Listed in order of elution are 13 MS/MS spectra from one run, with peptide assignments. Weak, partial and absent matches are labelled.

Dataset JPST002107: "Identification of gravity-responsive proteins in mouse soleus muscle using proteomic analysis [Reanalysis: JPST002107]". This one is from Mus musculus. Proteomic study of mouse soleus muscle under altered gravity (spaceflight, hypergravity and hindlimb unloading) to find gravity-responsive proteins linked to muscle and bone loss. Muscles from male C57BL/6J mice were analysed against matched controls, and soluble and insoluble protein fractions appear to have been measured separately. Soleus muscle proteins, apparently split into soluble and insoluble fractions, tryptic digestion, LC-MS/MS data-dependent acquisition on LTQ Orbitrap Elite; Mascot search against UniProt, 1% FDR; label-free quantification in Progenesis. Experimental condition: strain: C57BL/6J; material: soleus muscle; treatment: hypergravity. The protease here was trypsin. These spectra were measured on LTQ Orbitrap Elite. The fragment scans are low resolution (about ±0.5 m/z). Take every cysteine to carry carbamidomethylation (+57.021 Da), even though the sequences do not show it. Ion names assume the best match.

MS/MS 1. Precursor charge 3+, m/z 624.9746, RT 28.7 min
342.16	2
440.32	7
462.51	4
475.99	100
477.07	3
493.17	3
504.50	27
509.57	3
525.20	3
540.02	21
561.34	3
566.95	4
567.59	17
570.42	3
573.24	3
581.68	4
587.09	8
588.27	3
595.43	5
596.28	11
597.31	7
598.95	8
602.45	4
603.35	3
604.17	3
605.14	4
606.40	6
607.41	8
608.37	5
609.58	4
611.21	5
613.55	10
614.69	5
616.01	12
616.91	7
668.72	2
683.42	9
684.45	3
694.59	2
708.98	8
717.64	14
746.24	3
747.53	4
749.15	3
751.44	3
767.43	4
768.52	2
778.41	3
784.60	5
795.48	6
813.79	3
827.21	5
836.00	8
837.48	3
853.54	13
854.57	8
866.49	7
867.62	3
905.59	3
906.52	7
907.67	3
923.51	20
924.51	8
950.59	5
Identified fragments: 570.42 = y6 | 683.42 = y7 +P(+15.99) | 853.54 = y9 +P(+15.99)G | 950.59 = y10 +P | 475.99 = y10^2+ | 504.50 = y11^2+ +G | 540.02 = y12^2+ +A | 717.64 = y16^2+ | 795.48 = b9 | 866.49 = b10 +A | 923.51 = b11 +G | 567.59 = b13^2+ +PP(+15.99) | 606.40 = b7-18 | 778.41 = b9-17 | 684.45 = y7 M+1 | 854.57 = y9 M+1 | 867.62 = b10 M+1 | 924.51 = b11 M+1
Call: VGP(+15.99)P(+15.99)GPSGNAGPP(+15.99)GP(+15.99)P(+15.99)GPVGK
Conf.: 30%
Alternatives: something else (70%)

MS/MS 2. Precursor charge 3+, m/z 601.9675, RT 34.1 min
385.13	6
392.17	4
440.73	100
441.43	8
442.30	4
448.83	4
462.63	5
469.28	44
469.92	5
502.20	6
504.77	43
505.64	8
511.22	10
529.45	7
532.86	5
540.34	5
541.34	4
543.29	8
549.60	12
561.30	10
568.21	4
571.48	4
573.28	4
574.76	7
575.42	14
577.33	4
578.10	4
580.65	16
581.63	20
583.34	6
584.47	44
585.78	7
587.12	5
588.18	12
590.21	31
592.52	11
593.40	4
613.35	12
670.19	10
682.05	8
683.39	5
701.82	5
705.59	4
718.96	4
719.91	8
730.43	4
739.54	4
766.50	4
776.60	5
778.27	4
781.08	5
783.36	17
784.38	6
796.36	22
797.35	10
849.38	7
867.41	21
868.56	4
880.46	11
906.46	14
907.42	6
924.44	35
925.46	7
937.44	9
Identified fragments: 613.35 = y7 | 670.19 = y8 +G | 783.36 = y9 +P(+15.99) | 880.46 = y10 +P | 440.73 = y10^2+ | 937.44 = y11 +G | 469.28 = y11^2+ | 504.77 = y12^2+ +A | 561.30 = y13^2+ +I | 590.21 = y14^2+ +G | 385.13 = b4 | 683.39 = b8 | 796.36 = b9 +I | 867.41 = b10 +A | 924.44 = b11 +G | 849.38 = b10-18 | 906.46 = b11-18 | 511.22 = b12^2+ or a6 | 784.38 = y9 M+1 | 797.35 = b9 M+1 | 868.56 = b10 M+1 | 907.42 = b11-18 M+1 | 925.46 = b11 M+1
Call: TGP(+15.99)P(+15.99)GPSGIAGPP(+15.99)GPP(+15.99)GAAGK
Conf.: 55%
Alternatives: TGPP(+15.99)GP(+15.99)SGIAGPP(+15.99)GPP(+15.99)GAAGK (10%); something else (35%)

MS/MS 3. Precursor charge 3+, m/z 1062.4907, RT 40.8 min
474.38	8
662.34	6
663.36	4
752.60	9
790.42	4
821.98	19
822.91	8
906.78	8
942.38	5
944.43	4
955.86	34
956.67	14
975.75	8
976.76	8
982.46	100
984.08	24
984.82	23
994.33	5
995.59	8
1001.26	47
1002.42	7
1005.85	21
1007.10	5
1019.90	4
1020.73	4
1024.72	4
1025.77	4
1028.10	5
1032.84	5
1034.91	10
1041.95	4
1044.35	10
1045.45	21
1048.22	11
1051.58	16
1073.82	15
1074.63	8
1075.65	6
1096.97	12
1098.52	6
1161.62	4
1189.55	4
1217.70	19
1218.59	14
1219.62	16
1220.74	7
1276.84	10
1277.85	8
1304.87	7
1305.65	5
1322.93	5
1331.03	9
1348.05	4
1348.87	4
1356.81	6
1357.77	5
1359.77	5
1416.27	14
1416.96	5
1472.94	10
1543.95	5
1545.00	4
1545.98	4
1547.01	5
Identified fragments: 474.38 = y4 | 662.34 = y6 +GM | 790.42 = y7 +Q | 1073.82 = y10 +P(+15.99)GL | 1217.70 = y12 +GS | 1304.87 = y13 +S | 1545.98 = y16 +P(+15.99)GA | 821.98 = y17^2+ +P | 955.86 = y20^2+ +PP(+15.99)G | 984.08 = y21^2+ +G | 1019.90 = y22^2+ +A | 1096.97 = y24^2+ +GP | 1331.03 = y29^2+ | 1001.26 = y33^3+ | 752.60 = b9 | 1051.58 = b13 | 1219.62 = b15 +PA | 1276.84 = b16 +G | 1543.95 = b19 +PP(+15.99)G | 1048.22 = b26-18^2+ | 1074.63 = y10 M+1 | 1218.59 = y12 M+1 | 1220.74 = b15 M+1 | 1277.85 = b16 M+1 | 1545.00 = b19 M+1 | 1547.01 = y16 M+1
Call: GGAGP(+15.99)P(+15.99)GPEGGKGPAGPP(+15.99)GPP(+15.99)GASGSP(+15.99)GLQGMP(+15.99)GER
Conf.: 40%
Alternatives: something else (60%)

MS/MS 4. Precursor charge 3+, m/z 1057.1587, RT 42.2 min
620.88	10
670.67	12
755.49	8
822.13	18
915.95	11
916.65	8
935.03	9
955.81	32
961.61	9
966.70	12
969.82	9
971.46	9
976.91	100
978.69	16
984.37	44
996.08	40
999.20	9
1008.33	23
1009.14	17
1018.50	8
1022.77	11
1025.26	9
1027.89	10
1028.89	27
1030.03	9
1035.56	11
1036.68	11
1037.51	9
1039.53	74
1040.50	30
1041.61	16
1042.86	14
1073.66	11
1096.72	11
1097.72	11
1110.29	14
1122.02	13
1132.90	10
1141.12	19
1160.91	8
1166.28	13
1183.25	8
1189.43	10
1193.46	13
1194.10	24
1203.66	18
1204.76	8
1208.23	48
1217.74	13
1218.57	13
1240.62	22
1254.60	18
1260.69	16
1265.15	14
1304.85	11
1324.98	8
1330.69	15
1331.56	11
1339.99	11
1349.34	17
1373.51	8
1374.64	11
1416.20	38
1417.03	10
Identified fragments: 1073.66 = y10 | 1304.85 = y13 +SGS | 822.13 = y17^2+ | 955.81 = y20^2+ +PP(+15.99)G | 984.37 = y21^2+ +G | 1160.91 = y25^2+ | 1189.43 = y26^2+ +G | 1330.69 = y29^2+ +PEG | 978.69 = b12 | 1035.56 = b13 +G | 1203.66 = b15 +PA | 1260.69 = b16 +G | 1254.60 = b30^2+ | 1018.50 = b13-17 | 976.91 = b24^2+ or y32^3+ | 1096.72 = y24^2+ or b27-18^2+ | 1217.74 = y12 or y27^2+ | 1204.76 = b15 M+1
Call: GGAGPP(+15.99)GPEGGKGPAGPP(+15.99)GPP(+15.99)GASGSP(+15.99)GLQGMP(+15.99)GER
Conf.: 35%
Alternatives: something else (65%)

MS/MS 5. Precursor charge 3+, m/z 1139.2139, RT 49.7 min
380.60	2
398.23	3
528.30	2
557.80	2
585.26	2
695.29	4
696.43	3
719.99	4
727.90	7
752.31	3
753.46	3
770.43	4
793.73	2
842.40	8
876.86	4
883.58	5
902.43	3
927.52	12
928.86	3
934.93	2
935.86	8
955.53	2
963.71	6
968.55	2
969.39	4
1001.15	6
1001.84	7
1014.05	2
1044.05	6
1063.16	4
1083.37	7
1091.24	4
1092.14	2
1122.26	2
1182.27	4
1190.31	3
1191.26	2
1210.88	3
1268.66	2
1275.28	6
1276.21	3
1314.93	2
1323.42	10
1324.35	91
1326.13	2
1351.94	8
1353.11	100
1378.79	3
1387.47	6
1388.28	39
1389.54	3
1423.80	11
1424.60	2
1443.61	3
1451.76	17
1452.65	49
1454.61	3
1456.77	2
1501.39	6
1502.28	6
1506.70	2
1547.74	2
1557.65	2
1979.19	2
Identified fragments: 528.30 = y5 | 585.26 = y6 +G | 842.40 = y9 +GEA | 1268.66 = y14 | 719.99 = y16^2+ +P(+15.99)G | 934.93 = y20^2+ | 963.71 = y21^2+ +G | 1014.05 = y22^2+ +T | 1091.24 = y24^2+ +GP | 1190.31 = y26^2+ +PT | 1275.28 = y28^2+ +P(+15.99)G | 1323.42 = y29^2+ +P | 1451.76 = y33^2+ | 1501.39 = y34^2+ +V | 770.43 = b10 | 1389.54 = b17 | 1547.74 = b19 +TG | 1378.79 = y31-18^2+ | 752.31 = b10-18
Call: GNDGAVGAAGPP(+15.99)GPTGPTGP(+15.99)P(+15.99)GFP(+15.99)GAVGAKGEAGPQGAR
Conf.: 30%
Alternatives: something else (70%)

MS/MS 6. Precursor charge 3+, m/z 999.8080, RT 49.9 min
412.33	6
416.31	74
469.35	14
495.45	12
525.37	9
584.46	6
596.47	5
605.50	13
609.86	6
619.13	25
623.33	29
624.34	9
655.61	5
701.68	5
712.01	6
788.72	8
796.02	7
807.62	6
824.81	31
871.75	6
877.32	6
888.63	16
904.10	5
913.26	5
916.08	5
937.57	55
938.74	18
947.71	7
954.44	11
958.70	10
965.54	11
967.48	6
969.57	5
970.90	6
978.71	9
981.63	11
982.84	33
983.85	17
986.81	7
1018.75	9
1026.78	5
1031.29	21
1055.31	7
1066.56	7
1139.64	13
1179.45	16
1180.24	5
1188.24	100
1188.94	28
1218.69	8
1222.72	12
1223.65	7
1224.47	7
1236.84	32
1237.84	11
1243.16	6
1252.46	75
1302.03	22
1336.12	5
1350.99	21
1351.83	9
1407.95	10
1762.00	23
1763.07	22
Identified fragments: 655.61 = y7 | 937.57 = y10 +PGQ | 469.35 = y10^2+ | 1066.56 = y11 +E | 1236.84 = y13 +P(+15.99)G | 619.13 = y13^2+ | 712.01 = y15^2+ +GE | 796.02 = y17^2+ +PA | 824.81 = y18^2+ +G | 888.63 = y19^2+ +Q | 1188.24 = y25^2+ | 1252.46 = y27^2+ +GA | 1302.03 = y28^2+ +V | 495.45 = b6 | 623.33 = b8 +GA | 1018.75 = b12 | 1350.99 = b15 +GFQ | 1407.95 = b16 +G | 788.72 = b18^2+ +PA | 1762.00 = b20 +GE | 1031.29 = b23^2+ +P(+15.99)GE | 1218.69 = y13-18 | 981.63 = y21-18^2+ | 1179.45 = y25-18^2+ | 605.50 = b8-18 | 1222.72 = b14 or b27^2+ | 624.34 = b8 M+1 | 938.74 = y10 M+1 | 1237.84 = y13 M+1 | 1351.83 = b15 M+1 | 1763.07 = b20 M+1
Call: GPP(+15.99)GAVGAP(+15.99)GPQGFQGPAGEP(+15.99)GEPGQTGPAGPR
Conf.: 30%
Alternatives: GPP(+15.99)GAVGAPGP(+15.99)QGFQGPAGEP(+15.99)GEPGQTGPAGPR (5%); something else (65%)

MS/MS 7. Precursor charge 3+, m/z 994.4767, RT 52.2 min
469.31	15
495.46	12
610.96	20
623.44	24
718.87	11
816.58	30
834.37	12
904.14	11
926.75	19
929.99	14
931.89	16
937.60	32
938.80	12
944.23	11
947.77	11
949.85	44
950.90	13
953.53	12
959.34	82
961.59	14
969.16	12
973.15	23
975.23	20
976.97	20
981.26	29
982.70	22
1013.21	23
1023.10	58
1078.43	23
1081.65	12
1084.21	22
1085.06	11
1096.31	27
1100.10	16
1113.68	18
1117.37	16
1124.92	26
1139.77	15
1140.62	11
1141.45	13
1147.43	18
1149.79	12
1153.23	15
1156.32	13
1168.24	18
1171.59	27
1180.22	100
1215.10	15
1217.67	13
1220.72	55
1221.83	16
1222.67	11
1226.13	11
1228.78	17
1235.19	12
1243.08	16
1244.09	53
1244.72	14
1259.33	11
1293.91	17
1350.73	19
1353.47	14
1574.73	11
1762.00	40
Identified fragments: 937.60 = y10 | 469.31 = y10^2+ | 1220.72 = y13 +PGE | 610.96 = y13^2+ | 1574.73 = y17 | 816.58 = y18^2+ +G | 982.70 = y21^2+ +GFQ | 1180.22 = y25^2+ | 1244.09 = y27^2+ +GA | 1293.91 = y28^2+ +V | 495.46 = b6 | 623.44 = b8 +GA | 1350.73 = b15 | 1762.00 = b20 | 929.99 = b21^2+ +P | 1023.10 = b23^2+ +GE | 1100.10 = b25^2+ +PG | 1243.08 = b28^2+ +QTG | 949.85 = b22-18^2+ | 1221.83 = y13 M+1
Call: GPP(+15.99)GAVGAP(+15.99)GPQGFQGPAGEPGEPGQTGPAGPR
Conf.: 35%
Alternatives: something else (65%)

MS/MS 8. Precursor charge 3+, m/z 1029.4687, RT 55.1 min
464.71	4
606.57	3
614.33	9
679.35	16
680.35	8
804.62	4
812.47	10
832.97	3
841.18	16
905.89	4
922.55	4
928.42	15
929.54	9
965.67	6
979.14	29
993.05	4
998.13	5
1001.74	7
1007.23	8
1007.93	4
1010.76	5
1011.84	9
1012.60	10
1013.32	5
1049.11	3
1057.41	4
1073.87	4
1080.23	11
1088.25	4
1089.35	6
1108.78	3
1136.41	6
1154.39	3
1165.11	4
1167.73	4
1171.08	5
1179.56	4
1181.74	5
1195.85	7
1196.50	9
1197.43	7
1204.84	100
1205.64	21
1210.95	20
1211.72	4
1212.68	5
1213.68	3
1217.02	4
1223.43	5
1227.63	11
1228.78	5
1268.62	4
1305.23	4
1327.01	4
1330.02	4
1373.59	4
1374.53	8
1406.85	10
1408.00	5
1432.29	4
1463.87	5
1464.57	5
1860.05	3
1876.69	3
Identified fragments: 614.33 = y6 | 928.42 = y10 | 464.71 = y10^2+ | 1057.41 = y11 +E | 1227.63 = y13 +P(+15.99)G | 812.47 = y17^2+ | 841.18 = y18^2+ +G | 1204.84 = y25^2+ | 1268.62 = y27^2+ +GA | 1373.59 = y29^2+ +P(+15.99)P | 679.35 = b8 | 1406.85 = b15 | 1080.23 = b23^2+ | 1165.11 = b25^2+ +P(+15.99)G | 1196.50 = y25-17^2+ | 1305.23 = b29-18^2+ | 680.35 = b8 M+1 | 929.54 = y10 M+1 | 1228.78 = y13 M+1 | 1408.00 = b15 M+1
Call: GLP(+15.99)GP(+15.99)PGAPGP(+15.99)QGFQGPP(+15.99)GEP(+15.99)GEP(+15.99)GGSGPMGPR
Conf.: 25%
Alternatives: GLP(+15.99)GPP(+15.99)GAPGP(+15.99)QGFQGPP(+15.99)GEP(+15.99)GEPGGSGP(+15.99)MGPR (10%); GLP(+15.99)GP(+15.99)PGAP(+15.99)GPQGFQGPP(+15.99)GEP(+15.99)GEPGGSGP(+15.99)MGPR (5%); something else (60%)

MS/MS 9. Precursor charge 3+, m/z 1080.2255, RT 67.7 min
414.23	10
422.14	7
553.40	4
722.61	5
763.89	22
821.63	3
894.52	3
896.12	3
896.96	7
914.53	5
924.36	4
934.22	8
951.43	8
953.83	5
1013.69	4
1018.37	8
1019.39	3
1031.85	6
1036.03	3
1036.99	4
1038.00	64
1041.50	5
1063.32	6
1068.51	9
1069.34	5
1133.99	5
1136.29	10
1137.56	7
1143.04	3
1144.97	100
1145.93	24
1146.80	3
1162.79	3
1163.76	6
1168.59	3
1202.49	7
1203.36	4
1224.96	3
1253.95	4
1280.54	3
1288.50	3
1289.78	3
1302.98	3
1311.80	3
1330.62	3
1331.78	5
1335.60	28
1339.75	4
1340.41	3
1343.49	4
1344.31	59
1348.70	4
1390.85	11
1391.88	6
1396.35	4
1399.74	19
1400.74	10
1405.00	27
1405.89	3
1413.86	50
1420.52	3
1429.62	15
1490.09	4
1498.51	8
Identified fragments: 414.23 = y4 | 1038.00 = y22^2+ | 1144.97 = y24^2+ +GR | 934.22 = y29^3+ | 1018.37 = y32^3+ +PVG | 553.40 = b6 | 951.43 = b10 | 1339.75 = b29^2+ | 1498.51 = b32^2+ +FP(+15.99)G | 422.14 = b5-18 | 763.89 = y24^3+ or b16-18^2+
Call: EGPVGLP(+15.99)GIDGRP(+15.99)GPIGPAGPRGEAGNIGFP(+15.99)GPK
Conf.: 25%
Alternatives: something else (75%)

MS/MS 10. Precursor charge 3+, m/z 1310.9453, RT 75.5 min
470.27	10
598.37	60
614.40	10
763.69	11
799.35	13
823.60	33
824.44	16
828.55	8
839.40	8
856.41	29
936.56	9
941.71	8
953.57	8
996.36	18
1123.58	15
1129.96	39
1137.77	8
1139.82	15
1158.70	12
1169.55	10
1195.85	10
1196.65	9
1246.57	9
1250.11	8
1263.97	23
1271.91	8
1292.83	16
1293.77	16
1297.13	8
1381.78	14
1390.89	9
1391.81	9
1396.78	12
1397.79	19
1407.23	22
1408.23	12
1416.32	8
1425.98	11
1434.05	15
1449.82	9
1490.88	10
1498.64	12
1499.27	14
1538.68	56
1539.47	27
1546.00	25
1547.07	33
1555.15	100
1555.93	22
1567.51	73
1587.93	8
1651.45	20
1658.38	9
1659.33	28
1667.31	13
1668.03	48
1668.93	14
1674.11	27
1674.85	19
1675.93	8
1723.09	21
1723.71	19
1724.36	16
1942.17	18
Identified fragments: none
Call: none found

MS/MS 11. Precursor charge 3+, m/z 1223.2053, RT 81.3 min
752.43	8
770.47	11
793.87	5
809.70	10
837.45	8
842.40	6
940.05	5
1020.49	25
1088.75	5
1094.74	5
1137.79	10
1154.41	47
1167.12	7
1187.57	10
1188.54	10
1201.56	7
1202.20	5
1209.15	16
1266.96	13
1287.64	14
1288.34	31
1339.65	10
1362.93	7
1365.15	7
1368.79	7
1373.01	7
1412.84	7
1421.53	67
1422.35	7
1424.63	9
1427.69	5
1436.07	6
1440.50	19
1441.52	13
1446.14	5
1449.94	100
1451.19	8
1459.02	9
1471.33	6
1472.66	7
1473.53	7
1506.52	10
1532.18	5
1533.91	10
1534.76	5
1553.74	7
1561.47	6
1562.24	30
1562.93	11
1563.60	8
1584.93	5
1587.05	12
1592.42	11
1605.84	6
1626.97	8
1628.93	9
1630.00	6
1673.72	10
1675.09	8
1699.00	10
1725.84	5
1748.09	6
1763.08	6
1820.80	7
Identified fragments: 1137.79 = y9 | 1587.05 = y14 | 1673.72 = y15 +S | 1154.41 = y22^2+ | 1373.01 = y27^2+ | 1421.53 = y28^2+ +P | 1449.94 = y29^2+ +G | 1533.91 = y31^2+ +PA | 1562.24 = y32^2+ +G | 770.47 = b9 | 1094.74 = b13 | 1459.02 = b17 | 1628.93 = b19 +P(+15.99)G | 1725.84 = b20 +P | 1339.65 = b30^2+ | 1506.52 = b33^2+ +GFE | 1592.42 = b35^2+ +GD | 752.43 = b9-18 | 809.70 = b10-18 | 1020.49 = y19^2+ or b12-17 | 1287.64 = y25^2+ or b15-17 | 1630.00 = b19 M+1
Call: GSQGSQGPAGPP(+15.99)GPP(+15.99)GPP(+15.99)GPP(+15.99)GVSGGGYDFGFEGDFYR
Conf.: 30%
Alternatives: something else (70%)

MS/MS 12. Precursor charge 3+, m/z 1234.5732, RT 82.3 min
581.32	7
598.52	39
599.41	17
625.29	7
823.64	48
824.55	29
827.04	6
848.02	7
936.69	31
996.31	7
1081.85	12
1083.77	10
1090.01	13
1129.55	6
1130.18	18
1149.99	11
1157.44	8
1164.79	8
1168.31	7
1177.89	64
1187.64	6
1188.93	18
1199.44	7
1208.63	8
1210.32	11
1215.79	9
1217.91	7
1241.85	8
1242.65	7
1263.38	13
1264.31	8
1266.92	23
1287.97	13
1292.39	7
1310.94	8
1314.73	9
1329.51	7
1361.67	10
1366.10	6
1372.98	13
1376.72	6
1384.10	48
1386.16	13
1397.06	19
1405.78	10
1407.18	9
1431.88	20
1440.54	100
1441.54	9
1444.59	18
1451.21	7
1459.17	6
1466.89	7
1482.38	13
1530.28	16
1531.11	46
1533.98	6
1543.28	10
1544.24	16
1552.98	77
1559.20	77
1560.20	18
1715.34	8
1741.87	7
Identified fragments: 598.52 = y5 | 823.64 = y7 +PQ | 936.69 = y8 +L | 1083.77 = y9 +F | 827.04 = y14^2+ | 996.31 = y18^2+ | 1263.38 = y24^2+ | 1397.06 = y27^2+ +PP(+15.99)G | 1530.28 = y30^2+ +PP(+15.99)G | 1559.20 = y31^2+ +G | 1266.92 = b28^2+ | 1440.54 = b31^2+ +SFL | 1552.98 = b33^2+ +PQ | 599.41 = y5 M+1 | 824.55 = y7 M+1
Call: TGDSGPAGPP(+15.99)GPP(+15.99)GP(+15.99)PGPP(+15.99)GPPSGGYDFSFLPQPPQEK
Conf.: 15%
Alternatives: TGDSGPAGPP(+15.99)GP(+15.99)PGPP(+15.99)GPP(+15.99)GPPSGGYDFSFLPQPPQEK (15%); something else (70%)

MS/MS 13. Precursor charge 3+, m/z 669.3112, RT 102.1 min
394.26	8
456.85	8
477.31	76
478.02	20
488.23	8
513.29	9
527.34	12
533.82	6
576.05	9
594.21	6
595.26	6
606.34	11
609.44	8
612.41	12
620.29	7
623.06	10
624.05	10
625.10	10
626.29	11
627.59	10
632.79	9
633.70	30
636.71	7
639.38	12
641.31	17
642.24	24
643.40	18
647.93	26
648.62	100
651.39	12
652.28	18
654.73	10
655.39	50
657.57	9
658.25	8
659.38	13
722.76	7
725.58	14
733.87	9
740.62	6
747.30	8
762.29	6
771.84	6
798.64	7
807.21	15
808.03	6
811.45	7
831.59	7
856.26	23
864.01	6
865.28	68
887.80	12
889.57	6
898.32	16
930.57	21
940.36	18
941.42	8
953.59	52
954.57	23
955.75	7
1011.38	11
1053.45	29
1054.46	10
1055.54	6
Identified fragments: 612.41 = y5 | 725.58 = y6 +L | 953.59 = y8 +PM | 477.31 = y8^2+ | 533.82 = y9^2+ +L | 658.25 = y11^2+ +TF | 807.21 = y13^2+ +FE(+21.98) | 394.26 = b3 +M(+15.99)MD | 940.36 = b7 | 1053.45 = b8 +L | 527.34 = b8^2+ | 576.05 = b9^2+ +P | 641.31 = b10^2+ +M | 941.42 = b7 M+1 | 954.57 = y8 M+1 | 1054.46 = b8 M+1
Call: M(+15.99)MDFETFLPMLQHISK and a sodium ion in place of a proton (+21.982 Da), position not fixed by the fragments
Conf.: 50%
Alternatives: MM(+15.99)DFETFLPMLQHISK plus a sodium ion in place of a proton (+21.982 Da), site not determined (35%)